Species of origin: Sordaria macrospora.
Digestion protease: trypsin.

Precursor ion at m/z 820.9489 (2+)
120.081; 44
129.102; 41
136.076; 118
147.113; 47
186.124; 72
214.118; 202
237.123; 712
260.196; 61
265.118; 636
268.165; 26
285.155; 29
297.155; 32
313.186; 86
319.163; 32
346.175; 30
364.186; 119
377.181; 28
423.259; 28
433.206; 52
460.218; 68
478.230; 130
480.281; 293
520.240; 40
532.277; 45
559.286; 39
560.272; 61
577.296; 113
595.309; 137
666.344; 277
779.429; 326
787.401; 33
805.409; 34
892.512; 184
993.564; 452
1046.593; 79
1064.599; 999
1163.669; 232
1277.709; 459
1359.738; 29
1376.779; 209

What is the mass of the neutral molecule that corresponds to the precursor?
The neutral mass is 1639.883 Da, from (m/z − 1.00728) × 2.

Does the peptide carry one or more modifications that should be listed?
Modifications to report: none.

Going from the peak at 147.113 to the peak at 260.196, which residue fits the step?
The difference is 113.083, which corresponds to leucine or isoleucine (L/I), residue mass 113.084.

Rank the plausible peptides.
TYVNVATLIADGYLK (confidence 99%)

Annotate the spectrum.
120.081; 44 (none)
129.102; 41 (y1-H2O)
136.076; 118 (imm(Y))
147.113; 47 (y1)
186.124; 72 (int(VN-CO))
214.118; 202 (int(VN))
237.123; 712 (a2)
260.196; 61 (y2)
265.118; 636 (b2)
268.165; 26 (none)
285.155; 29 (int(NVA))
297.155; 32 (none)
313.186; 86 (int(VNV))
319.163; 32 (none)
346.175; 30 (b3-H2O)
364.186; 119 (b3)
377.181; 28 (int(YVN))
423.259; 28 (y3)
433.206; 52 (none)
460.218; 68 (b4-H2O)
478.230; 130 (b4)
480.281; 293 (y4)
520.240; 40 (none)
532.277; 45 (none)
559.286; 39 (b5-H2O)
560.272; 61 (b5-NH3)
577.296; 113 (b5)
595.309; 137 (y5)
666.344; 277 (y6)
779.429; 326 (y7)
787.401; 33 (none)
805.409; 34 (none)
892.512; 184 (y8)
993.564; 452 (y9)
1046.593; 79 (b10)
1064.599; 999 (y10)
1163.669; 232 (y11)
1277.709; 459 (y12)
1359.738; 29 (y13-NH3)
1376.779; 209 (y13)

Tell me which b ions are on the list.
b2, b3, b4, b5 and b10.

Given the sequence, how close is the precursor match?
The calculated value is m/z 820.9483, and the resulting error is +0.7 ppm.

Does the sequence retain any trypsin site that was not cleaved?
No.